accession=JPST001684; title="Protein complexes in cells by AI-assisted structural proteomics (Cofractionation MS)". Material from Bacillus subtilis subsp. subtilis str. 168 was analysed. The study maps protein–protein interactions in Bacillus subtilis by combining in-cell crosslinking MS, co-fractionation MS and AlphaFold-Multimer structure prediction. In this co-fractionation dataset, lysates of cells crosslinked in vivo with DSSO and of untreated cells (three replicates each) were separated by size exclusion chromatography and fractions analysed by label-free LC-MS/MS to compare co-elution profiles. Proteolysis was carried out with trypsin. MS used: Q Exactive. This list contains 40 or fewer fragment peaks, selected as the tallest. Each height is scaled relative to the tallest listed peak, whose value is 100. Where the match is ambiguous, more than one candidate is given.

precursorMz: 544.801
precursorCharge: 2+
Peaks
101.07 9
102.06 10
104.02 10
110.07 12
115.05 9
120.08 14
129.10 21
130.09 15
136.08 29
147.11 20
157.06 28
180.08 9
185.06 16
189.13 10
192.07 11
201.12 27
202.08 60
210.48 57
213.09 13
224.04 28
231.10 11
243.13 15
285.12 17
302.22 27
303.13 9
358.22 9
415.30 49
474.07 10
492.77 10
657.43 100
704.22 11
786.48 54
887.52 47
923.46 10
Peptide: SNTELELLR[+14.0157]
How sure: very likely, 90%
Modifications: methylation on R9; Bond coverage: 6 of 8; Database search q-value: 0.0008; Taxon: Bacillus subtilis
Peak annotations:
102.06	Imm-E
185.06	b2-NH3+
189.13	y1+
202.08	b2+
213.09	TE-H2O internal
231.10	TE internal
243.13	EL internal
285.12	b3-H2O+
302.22	y2+
303.13	b3+
415.30	y3+
492.77	y8-NH3++
657.43	y5+
786.48	y6+
887.52	y7+